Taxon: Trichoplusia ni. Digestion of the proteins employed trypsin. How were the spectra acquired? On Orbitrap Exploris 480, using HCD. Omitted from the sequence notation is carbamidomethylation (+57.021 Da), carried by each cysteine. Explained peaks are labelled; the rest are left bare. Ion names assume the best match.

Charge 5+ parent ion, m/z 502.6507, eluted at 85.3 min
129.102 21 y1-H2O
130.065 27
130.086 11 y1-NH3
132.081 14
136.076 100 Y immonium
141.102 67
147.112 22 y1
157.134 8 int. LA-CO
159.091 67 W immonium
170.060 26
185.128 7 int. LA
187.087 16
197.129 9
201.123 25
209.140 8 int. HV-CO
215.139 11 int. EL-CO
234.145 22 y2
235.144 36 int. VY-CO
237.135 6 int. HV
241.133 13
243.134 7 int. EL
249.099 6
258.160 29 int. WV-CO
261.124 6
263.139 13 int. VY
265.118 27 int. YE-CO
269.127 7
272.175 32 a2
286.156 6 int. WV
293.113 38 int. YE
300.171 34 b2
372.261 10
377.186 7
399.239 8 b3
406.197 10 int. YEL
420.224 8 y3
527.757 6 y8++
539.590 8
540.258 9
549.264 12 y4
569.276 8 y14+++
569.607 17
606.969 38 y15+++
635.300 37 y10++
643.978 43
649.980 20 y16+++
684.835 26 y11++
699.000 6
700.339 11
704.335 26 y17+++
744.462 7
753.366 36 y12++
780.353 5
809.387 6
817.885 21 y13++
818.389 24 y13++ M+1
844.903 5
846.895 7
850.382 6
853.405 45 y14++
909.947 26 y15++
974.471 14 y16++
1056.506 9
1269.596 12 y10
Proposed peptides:
1. IWVYELAEHVSQPRHDEWSK: 98%
Mods: none | Intensity explained: 70% | Protein match: Cytoplasmic dynein 1 intermediate chain isoform X1 (LOC113501446, A0A7E5WDY2) | Species: Trichoplusia ni